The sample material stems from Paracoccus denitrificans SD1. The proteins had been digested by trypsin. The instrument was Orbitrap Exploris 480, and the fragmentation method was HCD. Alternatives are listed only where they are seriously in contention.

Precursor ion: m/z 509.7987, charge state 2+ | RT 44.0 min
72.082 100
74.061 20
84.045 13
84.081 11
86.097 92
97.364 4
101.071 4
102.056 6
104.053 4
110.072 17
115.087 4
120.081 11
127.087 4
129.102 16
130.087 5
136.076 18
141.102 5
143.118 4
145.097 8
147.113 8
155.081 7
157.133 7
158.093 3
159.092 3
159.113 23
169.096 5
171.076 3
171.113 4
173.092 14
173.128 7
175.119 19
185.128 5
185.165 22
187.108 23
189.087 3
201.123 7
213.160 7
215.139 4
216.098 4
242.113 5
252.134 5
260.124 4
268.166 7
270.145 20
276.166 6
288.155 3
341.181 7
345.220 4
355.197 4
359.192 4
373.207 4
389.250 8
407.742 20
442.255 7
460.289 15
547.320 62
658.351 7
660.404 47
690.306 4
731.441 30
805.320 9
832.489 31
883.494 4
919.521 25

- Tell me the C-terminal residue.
  That is arginine (R).

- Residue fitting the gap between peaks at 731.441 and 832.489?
  The separation is 101.048, consistent with threonine (T) at residue mass 101.048.

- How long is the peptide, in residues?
  10 residues.

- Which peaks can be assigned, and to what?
    175.119 y1 +R
  276.166 y2 +T
  389.250 y3 +L
  460.289 y4 +A
  547.320 y5 +S
  660.404 y6 +L
  731.441 y7 +A
  832.489 y8 +T
  919.521 y9 +S
  187.108 b2 +VS
  288.155 b3 +T
  359.192 b4 +A
  158.093 y1-NH3
  407.742 y8-H2O++
  169.096 b2-H2O
  270.145 b3-H2O
  341.181 b4-H2O
  159.113 a2
  145.097 TA-CO internal
  155.081 TA-H2O internal
  157.133 AL-CO internal
  171.076 ST-H2O internal
  173.092 TA internal
  173.128 LS-CO internal
  185.128 AL internal
  189.087 ST internal
  201.123 LS internal
  215.139 LT internal
  242.113 STA-H2O internal
  260.124 STA internal
  373.207 STAL internal
  72.082 imm V
  74.061 imm T
  86.097 imm L/I

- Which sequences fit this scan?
  VSTALSALTR
Estimated confidence: firm

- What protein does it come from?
  Heat-inducible transcription repressor HrcA (hrcA, A1AXY2), residues 118 to 127.

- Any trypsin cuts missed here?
  No.

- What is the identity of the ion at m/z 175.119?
  The peak at m/z 175.119 is the ion y1, which here means the last residue (R), charge 1+.